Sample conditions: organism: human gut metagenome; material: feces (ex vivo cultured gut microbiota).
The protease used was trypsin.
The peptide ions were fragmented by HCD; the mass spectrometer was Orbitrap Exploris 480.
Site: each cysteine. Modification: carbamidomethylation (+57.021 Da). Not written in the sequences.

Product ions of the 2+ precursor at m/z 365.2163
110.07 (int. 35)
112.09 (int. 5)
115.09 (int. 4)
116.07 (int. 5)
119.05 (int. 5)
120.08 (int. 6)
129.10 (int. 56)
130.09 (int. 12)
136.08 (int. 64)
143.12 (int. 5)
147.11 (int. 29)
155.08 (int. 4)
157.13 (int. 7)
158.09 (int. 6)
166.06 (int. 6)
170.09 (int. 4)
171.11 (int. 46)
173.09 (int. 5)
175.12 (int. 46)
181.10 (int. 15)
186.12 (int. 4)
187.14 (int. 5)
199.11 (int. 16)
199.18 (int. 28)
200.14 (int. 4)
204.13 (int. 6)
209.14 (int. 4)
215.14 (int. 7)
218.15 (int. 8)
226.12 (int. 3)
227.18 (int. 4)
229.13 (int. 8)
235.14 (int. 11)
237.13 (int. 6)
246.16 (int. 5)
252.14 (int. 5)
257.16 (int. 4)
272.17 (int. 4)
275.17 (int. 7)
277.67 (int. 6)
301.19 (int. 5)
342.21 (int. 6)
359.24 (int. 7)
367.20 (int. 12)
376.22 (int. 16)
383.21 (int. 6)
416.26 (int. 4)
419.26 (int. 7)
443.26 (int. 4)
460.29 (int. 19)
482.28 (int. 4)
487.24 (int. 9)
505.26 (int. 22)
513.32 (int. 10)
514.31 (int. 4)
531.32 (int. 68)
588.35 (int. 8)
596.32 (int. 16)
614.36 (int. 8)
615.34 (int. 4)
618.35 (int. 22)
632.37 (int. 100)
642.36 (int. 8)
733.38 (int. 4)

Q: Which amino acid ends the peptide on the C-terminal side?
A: Arginine, R.

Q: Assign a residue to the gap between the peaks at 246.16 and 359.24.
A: That is a gap of 113.08, so it matches leucine or isoleucine (L/I) (residue mass 113.08).

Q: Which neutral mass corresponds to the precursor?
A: 728.418 Da, i.e. (m/z − 1.00728) × 2.

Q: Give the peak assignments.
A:
m/z 175.12: y1 +R
m/z 246.16: y2 +A
m/z 359.24: y3 +L
m/z 460.29: y4 +T
m/z 531.32: y5 +A
m/z 632.37: y6 +T
m/z 199.11: b2 +PT
m/z 158.09: y1-NH3
m/z 229.13: y2-NH3
m/z 342.21: y3-NH3
m/z 443.26: y4-NH3
m/z 513.32: y5-H2O
m/z 257.16: y5-H2O++
m/z 614.36: y6-H2O
m/z 615.34: y6-NH3
m/z 181.10: b2-H2O
m/z 252.14: b3-H2O
m/z 171.11: a2
m/z 155.08: internal-TA-H2O
m/z 173.09: internal-TA
m/z 187.14: internal-TL-CO
m/z 215.14: internal-TL
m/z 112.09: immonium R-NH3

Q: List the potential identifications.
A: {"PTATLAR": 0.99}

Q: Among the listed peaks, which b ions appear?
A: b2.

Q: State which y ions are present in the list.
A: y1, y2, y3, y4, y5 and y6.

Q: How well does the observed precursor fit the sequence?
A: Error -0.1 ppm vs. calculated m/z 365.2163.

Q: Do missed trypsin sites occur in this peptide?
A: None present.